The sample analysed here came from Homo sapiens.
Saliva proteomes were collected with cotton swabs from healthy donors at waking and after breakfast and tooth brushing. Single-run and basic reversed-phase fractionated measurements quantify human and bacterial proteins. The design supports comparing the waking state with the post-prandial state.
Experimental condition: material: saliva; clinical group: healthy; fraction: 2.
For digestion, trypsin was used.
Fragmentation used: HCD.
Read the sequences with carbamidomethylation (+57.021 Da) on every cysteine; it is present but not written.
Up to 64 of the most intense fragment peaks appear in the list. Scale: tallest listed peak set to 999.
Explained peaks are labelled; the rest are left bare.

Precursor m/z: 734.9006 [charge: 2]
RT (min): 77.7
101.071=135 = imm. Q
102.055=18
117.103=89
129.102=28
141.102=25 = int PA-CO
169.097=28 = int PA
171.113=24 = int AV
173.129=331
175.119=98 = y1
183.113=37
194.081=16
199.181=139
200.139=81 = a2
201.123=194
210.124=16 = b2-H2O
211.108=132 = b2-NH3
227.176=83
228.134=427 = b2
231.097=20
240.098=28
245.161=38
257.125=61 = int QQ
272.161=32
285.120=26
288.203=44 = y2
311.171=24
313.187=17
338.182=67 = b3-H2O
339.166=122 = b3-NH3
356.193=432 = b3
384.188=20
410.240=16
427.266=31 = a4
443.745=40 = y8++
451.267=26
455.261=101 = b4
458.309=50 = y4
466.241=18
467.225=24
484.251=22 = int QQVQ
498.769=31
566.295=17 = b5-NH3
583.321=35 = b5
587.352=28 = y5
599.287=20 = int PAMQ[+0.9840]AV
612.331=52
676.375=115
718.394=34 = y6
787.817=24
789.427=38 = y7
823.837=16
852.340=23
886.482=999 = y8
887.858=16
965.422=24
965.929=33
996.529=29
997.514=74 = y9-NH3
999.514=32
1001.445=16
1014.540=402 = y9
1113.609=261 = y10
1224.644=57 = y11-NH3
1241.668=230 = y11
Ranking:
- VQQVQPAMQ[+0.9840]AVIR (secure)
PTMs: deamidation on Q9; Calculated monoisotopic mass: 1467.7868 Da; Precursor error: -0.1 ppm; Intensity explained: 72%; Protein: Protein Niban 2 (NIBAN2, Q96TA1); Protein positions: 294-306; Taxon: Homo sapiens; Observed mass: 1467.787 Da; Order not shown by the fragments: V1-Q2, A10-V11